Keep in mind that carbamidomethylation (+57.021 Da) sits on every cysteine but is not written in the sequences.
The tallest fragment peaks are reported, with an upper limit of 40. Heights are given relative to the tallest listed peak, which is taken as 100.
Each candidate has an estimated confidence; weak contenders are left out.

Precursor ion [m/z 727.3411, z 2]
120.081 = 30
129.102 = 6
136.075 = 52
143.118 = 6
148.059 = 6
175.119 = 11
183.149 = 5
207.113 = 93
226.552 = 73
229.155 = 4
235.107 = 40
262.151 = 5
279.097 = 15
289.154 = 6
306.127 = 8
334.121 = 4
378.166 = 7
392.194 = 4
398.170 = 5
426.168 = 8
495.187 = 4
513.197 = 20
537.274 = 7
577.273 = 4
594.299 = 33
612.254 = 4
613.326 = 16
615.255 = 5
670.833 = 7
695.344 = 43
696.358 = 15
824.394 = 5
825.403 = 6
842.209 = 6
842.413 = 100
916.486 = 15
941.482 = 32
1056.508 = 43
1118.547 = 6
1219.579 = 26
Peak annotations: y1 (175.119); y2 (262.151); y5 (537.274); y6 (594.299); y7 (695.344); y8 (842.413); y9 (941.482); y10 (1056.508); y11 (1219.579); b2 (235.107); b3 (398.170); b4 (513.197); y3-NH3 (392.194); y6-NH3 (577.273); b4-H2O (495.187); a2 (207.113); internal YD (279.097); internal YDV (378.166); internal FYD (426.168); imm(F) (120.081); imm(Y) (136.075)
Proposed peptide: SFYDVFTGGAFSR (prob. 0.99)
PTMs: none; Precursor error: +0.2 ppm; Protein: Protein translocase subunit SecY (secY, A0ABX5QRV1); Protein positions: 61-73; Taxon: Fervidobacterium changbaicum; Neutral mass: 1452.668 Da; Order not fixed by the main ion series: S1-F2, G9-F11

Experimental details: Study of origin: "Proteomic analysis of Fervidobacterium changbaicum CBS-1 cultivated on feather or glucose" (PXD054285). In terms of species, the sample is from Fervidobacterium changbaicum. Experimental condition: strain: CBS-1; genome: CP026721. The peptides come from proteins digested with trypsin. The data come from Orbitrap Exploris 480.